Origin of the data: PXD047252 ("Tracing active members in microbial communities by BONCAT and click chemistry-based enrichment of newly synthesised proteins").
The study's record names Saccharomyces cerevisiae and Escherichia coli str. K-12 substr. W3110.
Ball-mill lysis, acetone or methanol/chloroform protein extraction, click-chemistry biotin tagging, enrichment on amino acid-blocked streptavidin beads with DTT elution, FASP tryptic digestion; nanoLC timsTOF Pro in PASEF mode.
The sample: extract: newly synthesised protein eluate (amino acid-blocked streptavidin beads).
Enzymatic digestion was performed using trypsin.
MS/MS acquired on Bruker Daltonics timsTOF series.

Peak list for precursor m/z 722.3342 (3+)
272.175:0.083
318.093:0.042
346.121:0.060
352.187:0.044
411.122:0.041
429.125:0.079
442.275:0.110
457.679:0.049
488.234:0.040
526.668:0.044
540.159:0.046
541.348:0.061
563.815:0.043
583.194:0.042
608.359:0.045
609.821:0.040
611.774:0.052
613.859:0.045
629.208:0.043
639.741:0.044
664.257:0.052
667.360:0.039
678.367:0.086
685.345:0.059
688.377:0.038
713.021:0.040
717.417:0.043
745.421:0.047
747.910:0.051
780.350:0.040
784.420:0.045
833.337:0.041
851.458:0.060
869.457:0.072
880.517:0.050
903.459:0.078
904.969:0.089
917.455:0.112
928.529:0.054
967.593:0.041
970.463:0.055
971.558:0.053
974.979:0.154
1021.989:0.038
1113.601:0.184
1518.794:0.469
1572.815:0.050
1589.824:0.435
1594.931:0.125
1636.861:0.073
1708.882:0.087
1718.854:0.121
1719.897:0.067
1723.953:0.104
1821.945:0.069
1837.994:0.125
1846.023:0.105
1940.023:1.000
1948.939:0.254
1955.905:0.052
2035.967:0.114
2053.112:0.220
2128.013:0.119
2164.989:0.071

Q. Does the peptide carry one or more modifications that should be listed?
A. None to report.

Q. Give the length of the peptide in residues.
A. A total of 18 residues.

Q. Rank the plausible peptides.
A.
- ESDDEAYEIWEKEVGIPR (secure)

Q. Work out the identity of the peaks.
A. 272.175 is y2; 318.093 is int SDD; 429.125 is b4-H2O; 442.275 is y4; 541.348 is y5; 613.859 is y10²⁺; 629.208 is b6-H2O; 678.367 is y11²⁺; 917.455 is y15²⁺; 974.979 is y16²⁺; 1113.601 is y9; 1518.794 is y12; 1572.815 is y13-NH3; 1589.824 is y13; 1718.854 is y14; 1948.939 is y16; 2035.967 is y17

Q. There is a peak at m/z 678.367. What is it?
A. The peak at m/z 678.367 comes from y11²⁺, that is, the last 11 residues (EIWEKEVGIPR), charge 2+.

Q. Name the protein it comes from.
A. Alanine--tRNA ligase (alaS, Q8X3W8, Escherichia coli), residues 134 to 151.

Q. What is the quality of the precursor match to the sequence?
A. Theoretical m/z = 722.3393, thus error = -7.0 ppm.

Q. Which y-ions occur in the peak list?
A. y2, y4, y5, y9, y10, y11, y12, y13, y14, y15, y16 and y17.